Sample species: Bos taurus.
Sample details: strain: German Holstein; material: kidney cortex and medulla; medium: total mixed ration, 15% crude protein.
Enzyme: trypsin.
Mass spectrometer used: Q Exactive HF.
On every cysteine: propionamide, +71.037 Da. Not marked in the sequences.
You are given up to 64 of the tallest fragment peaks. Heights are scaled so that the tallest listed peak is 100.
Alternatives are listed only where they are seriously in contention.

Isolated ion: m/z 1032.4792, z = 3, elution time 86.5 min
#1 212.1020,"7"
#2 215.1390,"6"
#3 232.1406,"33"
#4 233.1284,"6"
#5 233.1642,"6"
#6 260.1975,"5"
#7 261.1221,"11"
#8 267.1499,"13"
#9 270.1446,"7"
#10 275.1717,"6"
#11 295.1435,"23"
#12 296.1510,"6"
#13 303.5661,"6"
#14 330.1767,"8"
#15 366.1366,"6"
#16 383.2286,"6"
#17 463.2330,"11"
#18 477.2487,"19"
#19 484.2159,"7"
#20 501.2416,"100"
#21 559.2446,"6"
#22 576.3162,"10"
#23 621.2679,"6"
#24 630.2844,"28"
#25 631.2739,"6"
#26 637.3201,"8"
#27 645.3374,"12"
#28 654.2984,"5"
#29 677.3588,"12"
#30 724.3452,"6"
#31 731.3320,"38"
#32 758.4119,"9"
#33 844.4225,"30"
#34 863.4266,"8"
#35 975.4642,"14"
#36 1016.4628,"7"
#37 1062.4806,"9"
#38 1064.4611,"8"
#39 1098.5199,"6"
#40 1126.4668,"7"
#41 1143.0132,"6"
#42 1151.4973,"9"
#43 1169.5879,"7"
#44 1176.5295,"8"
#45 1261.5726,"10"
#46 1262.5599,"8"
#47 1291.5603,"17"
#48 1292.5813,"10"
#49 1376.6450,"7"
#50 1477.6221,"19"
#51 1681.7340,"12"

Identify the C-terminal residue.
It is arginine (R).

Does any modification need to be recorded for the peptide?
No reportable modification.

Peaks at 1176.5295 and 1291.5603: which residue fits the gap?
Spacing 115.0308 -> aspartate (D), residue mass 115.0269.

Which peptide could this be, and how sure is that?
FFVSISLPYMTQGFWDNSMLTEPGDGR
Assignment confidence: 99%

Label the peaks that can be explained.
232.1406 [y2], 501.2416 [y5], 630.2844 [y6], 731.3320 [y7], 844.4225 [y8], 975.4642 [y9], 1062.4806 [y10], 1176.5295 [y11], 1291.5603 [y12], 1477.6221 [y13], 1681.7340 [y15], 1151.4973 [y20++], 295.1435 [b2], 484.2159 [y5-NH3], 463.2330 [b4-H2O], 576.3162 [b5-H2O], 267.1499 [a2], 215.1390 [int LT], 233.1284 [int PY-CO], 261.1221 [int PY], 621.2679 [int PYMTQ]

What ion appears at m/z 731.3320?
The peak at m/z 731.3320 is the ion y7, which here means the last 7 residues (TEPGDGR), charge 1+.